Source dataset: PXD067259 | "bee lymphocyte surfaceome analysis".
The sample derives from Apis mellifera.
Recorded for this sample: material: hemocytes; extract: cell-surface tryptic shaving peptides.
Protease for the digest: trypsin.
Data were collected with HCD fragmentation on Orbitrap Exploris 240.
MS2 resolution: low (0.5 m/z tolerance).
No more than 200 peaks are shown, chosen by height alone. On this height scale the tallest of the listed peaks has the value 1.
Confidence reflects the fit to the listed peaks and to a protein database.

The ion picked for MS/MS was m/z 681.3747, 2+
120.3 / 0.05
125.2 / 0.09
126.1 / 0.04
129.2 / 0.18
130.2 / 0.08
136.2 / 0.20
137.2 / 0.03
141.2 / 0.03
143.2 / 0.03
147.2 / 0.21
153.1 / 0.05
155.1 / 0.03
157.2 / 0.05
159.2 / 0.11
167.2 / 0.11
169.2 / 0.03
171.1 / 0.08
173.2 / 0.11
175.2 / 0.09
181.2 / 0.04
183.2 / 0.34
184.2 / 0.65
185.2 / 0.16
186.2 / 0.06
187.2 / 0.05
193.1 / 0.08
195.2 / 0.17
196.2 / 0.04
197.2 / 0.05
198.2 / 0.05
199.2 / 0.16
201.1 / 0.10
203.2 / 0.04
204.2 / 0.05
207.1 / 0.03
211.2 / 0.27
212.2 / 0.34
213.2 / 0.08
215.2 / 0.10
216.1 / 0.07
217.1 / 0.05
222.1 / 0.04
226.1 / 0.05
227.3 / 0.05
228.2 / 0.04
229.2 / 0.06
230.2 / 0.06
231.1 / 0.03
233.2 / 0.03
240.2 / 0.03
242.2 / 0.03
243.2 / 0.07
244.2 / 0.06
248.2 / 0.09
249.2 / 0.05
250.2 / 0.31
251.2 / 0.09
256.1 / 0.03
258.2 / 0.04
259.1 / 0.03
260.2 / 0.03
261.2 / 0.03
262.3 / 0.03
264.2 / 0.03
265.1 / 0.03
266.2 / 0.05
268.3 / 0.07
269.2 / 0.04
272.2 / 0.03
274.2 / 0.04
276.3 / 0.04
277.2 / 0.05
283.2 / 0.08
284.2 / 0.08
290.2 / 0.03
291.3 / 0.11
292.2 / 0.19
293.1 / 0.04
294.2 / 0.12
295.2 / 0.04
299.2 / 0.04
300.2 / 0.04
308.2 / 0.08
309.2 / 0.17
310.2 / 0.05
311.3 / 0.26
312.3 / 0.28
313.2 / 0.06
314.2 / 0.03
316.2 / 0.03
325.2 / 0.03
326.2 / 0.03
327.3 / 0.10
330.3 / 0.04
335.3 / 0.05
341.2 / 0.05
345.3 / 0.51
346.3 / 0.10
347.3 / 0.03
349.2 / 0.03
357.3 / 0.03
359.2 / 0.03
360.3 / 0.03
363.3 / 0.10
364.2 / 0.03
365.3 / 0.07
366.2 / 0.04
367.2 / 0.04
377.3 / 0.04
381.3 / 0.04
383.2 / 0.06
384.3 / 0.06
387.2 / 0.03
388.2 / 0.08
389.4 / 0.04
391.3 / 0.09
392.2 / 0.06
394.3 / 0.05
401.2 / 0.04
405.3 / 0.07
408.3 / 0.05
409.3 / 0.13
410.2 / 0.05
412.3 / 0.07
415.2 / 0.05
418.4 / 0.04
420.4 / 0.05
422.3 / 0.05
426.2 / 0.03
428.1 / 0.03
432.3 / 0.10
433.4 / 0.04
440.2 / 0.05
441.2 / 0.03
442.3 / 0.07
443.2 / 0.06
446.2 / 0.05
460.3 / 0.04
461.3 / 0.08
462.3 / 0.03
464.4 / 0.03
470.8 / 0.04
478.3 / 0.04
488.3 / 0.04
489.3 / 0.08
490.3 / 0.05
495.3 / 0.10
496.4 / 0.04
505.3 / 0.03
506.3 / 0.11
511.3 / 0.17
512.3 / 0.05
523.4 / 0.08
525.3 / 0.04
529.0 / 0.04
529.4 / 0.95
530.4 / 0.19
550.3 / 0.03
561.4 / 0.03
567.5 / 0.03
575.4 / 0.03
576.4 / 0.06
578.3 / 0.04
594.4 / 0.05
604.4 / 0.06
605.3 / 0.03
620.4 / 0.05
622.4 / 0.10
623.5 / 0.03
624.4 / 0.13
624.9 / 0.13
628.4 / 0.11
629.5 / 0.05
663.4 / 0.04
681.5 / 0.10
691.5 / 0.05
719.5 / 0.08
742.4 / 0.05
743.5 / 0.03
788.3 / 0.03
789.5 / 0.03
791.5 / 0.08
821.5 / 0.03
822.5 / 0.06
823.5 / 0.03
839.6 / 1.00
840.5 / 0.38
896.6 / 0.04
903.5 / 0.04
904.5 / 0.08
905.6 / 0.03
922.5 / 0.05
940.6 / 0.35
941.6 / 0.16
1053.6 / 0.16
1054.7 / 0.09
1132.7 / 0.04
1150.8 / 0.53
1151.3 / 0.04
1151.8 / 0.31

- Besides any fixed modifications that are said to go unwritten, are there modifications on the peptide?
  No, nothing to report.

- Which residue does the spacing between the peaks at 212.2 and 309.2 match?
  The match is proline (P): gap 97.0, residue mass 97.1.

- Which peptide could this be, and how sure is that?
  NPPLTPNVPSPTK
How sure: firm

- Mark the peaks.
  147.2  y1
248.2  y2
345.3  y3
432.3  y4
529.4  y5
628.4  y6
742.4  y7
839.6  y8
940.6  y9
1053.6  y10
1150.8  y11
212.2  b2
309.2  b3
422.3  b4
523.4  b5
620.4  b6
129.2  y1-18
327.3  y3-18
821.5  y8-18
1132.7  y11-18
195.2  b2-17
291.3  b3-18
292.2  b3-17
405.3  b4-17
506.3  b5-17
184.2  a2
394.3  a4
433.4  y4 M+1
530.4  y5 M+1
629.5  y6 M+1
840.5  y8 M+1
941.6  y9 M+1
1054.7  y10 M+1